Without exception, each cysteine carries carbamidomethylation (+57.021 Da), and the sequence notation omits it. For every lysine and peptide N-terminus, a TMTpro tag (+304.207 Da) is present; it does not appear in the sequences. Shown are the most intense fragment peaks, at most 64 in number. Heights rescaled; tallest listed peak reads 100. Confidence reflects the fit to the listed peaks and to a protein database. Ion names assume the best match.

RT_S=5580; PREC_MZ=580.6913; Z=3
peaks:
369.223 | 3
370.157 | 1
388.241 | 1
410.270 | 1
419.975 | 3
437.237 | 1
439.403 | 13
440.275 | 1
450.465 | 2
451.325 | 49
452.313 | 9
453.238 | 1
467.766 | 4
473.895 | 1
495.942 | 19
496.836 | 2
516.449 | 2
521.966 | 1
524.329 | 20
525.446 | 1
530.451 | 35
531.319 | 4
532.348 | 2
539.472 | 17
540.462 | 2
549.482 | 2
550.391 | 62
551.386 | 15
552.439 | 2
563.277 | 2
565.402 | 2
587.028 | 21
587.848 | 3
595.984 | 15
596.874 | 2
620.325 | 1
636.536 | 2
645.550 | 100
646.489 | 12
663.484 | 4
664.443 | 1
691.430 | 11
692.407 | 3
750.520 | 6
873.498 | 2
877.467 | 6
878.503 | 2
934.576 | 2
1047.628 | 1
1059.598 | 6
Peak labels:
- y1, 451.33
- y2, 550.39
- y2 isotope, 551.39
- y3, 663.48
- y4, 750.52
- b5, 877.47
- b7-H2O, 1059.60
Matches:
1. DSLAWLSLVK | very high
Chemical formula: C69[13C]14H136N14[15N]4O21
Theoretical neutral mass: 1739.0479 Da
From protein: Deoxyribose-phosphate aldolase (DERA, Q9Y315)
Observed mass: 1739.052 Da
Residues whose order the peaks leave open: D1-W5

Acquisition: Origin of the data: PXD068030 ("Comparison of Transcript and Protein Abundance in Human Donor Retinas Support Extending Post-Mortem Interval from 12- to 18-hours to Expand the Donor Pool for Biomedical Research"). Sampled organism(s): Homo sapiens. The study tested whether extending the post-mortem interval from 12 to 18 hours changes transcript and protein abundance in human donor retinas. Paired eyes from 7 donors were used: the right eye retina was preserved at 12 hours and the left eye at 18 hours. Proteins were measured by TMTpro 16-plex quantitative proteomics, with all samples in one multiplex split into high-pH fractions. Sample details: material: retina (macular punch inferior to fovea); mixed in multiplex: post-mortem interval 12 h and 18 h, 7 donors; fraction: high pH fraction 34% acetonitrile. Proteins were subjected to digestion with trypsin. The measurements used Orbitrap Eclipse as the mass spectrometer and CID for fragmentation.